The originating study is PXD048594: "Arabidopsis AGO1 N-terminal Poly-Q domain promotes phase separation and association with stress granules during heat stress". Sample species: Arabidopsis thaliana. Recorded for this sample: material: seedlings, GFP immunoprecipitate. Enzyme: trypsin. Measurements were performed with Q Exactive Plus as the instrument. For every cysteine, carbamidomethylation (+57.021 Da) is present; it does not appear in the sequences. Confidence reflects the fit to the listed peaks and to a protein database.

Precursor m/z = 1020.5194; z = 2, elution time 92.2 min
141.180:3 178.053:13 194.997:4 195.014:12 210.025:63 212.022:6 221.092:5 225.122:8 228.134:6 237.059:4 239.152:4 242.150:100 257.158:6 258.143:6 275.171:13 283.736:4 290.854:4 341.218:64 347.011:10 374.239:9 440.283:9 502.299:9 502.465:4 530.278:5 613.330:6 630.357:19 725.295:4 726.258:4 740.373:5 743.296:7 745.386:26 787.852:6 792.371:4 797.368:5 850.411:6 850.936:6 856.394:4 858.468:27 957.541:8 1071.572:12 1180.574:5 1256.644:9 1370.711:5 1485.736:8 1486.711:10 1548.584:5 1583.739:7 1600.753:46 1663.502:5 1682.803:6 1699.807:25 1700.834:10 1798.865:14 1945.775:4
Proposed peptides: {"IQVVNDN[Deamidated]GQNVLDQQVQK": "leaning", "IQVVN[Deamidated]DNGQNVLDQQVQK": "doubtful"}
The site of the modification is ambiguous.
Precursor neutral mass: 2039.024 Da
Assigned peaks under the best match: 275.17 [y2] | 374.24 [y3] | 502.30 [y4] | 630.36 [y5] | 745.39 [y6] | 858.47 [y7] | 957.54 [y8] | 1071.57 [y9] | 1256.64 [y11] | 1486.71 [y13] | 1600.75 [y14] | 1699.81 [y15] | 850.41 [y15++] | 242.15 [b2] | 341.22 [b3] | 440.28 [b4] | 257.16 [y2-H2O] | 258.14 [y2-NH3] | 613.33 [y5-NH3] | 1583.74 [y14-NH3] | 792.37 [y14-NH3++] | 1682.80 [y15-NH3] | 225.12 [b2-NH3] | 228.13 [int QV]